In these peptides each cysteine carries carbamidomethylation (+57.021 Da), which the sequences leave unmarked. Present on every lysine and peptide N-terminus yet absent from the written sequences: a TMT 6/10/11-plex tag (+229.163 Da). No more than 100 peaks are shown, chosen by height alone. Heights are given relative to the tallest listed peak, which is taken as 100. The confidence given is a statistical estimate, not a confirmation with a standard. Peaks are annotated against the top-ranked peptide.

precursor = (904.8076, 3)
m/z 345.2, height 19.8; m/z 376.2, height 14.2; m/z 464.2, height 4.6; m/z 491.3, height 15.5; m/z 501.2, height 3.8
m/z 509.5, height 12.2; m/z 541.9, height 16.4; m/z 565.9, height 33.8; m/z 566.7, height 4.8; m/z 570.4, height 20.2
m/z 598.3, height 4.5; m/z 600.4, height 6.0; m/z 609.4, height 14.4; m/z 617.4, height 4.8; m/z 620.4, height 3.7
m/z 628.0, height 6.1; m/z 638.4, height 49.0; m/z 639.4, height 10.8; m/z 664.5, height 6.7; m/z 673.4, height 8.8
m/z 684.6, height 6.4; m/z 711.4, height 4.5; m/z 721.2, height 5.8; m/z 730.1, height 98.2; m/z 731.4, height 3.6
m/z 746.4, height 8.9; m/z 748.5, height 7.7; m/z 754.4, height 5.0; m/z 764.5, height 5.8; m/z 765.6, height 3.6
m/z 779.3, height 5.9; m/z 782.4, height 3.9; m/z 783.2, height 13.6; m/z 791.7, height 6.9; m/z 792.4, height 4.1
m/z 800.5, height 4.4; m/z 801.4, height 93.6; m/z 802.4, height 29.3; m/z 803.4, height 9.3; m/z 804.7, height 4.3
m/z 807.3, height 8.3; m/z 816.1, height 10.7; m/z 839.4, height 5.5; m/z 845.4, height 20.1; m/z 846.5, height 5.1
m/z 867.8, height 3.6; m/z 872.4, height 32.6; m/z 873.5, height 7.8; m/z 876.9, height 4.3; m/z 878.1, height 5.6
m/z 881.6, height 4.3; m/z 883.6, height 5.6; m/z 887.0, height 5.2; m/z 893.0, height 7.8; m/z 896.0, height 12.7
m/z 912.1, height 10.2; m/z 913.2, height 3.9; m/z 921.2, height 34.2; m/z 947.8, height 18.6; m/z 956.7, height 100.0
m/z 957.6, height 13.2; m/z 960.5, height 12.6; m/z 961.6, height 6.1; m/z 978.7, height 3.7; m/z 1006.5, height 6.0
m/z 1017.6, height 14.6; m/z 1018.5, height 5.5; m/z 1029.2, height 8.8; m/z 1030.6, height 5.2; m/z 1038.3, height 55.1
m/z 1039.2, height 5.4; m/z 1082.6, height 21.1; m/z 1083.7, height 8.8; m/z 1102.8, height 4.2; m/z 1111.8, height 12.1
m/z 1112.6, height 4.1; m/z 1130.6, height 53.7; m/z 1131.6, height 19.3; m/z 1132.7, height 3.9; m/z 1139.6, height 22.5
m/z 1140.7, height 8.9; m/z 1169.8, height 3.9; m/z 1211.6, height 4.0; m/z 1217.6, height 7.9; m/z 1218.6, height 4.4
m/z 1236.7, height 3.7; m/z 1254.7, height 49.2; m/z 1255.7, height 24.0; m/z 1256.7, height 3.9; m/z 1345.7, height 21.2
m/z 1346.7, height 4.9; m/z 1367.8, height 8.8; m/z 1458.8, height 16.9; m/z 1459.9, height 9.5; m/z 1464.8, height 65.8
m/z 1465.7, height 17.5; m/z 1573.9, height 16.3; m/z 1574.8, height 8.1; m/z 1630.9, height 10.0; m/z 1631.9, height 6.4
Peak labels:
y1: 376.2
y2: 491.3
y3: 638.4
y4: 801.4
y5: 872.4
y7: 1082.6
y7++: 541.9
y8: 1139.6
y8++: 570.4
y9: 1254.7
y9++: 628.0
y10: 1367.8
y10++: 684.6
y11++: 748.5
y14++: 876.9
b4: 617.4
b5: 746.4
b6: 845.4
b7: 960.5
b8: 1017.6
b8++: 509.5
b9: 1130.6
b9++: 565.9
b10: 1217.6
b10++: 609.4
b11: 1345.7
b11++: 673.4
b12: 1458.8
b12++: 730.1
b13: 1573.9
b14: 1630.9
b14++: 816.1
b16++: 921.2
b17++: 956.7
b18++: 1038.3
b19++: 1111.8
y3-H2O: 620.4
y9-H2O: 1236.7
b16-H2O++: 912.1
b17-H2O++: 947.8
b18-H2O++: 1029.2
y3 isotope: 639.4
y4 isotope: 802.4
b6 isotope: 846.5
y5 isotope: 873.5
b7 isotope: 961.6
b8 isotope: 1018.5
y7 isotope: 1083.7
b9 isotope: 1131.6
y8 isotope: 1140.7
b10 isotope: 1218.6
y9 isotope: 1255.7
b11 isotope: 1346.7
b12 isotope: 1459.9
b13 isotope: 1574.8
b14 isotope: 1631.9
Suggested sequence: GTTQEVDGLSQIDGPLAYFDK
Reliability: almost certain
Mods: only the fixed ones | Elemental formula: C115[13C]8H192N26[15N]2O40 | Protein match: Phospholipid-transporting ATPase (Atp11c, D3ZFC5) | Protein positions: 433-453 | Taxon: Rattus norvegicus | Order taken from the database: G1-Q4, P15-L16

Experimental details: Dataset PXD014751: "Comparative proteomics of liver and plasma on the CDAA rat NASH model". The sample originates from Rattus norvegicus. Recorded for this sample: strain: Han Wistar (RjHan:WI); time: 12 weeks on diet; diet: CDAA and CSAA animals mixed in one TMT plex. Proteins were subjected to digestion with trypsin. Spectra were recorded on Orbitrap Fusion Lumos using CID fragmentation. Low-resolution MS/MS; allow 0.5 m/z on fragment masses.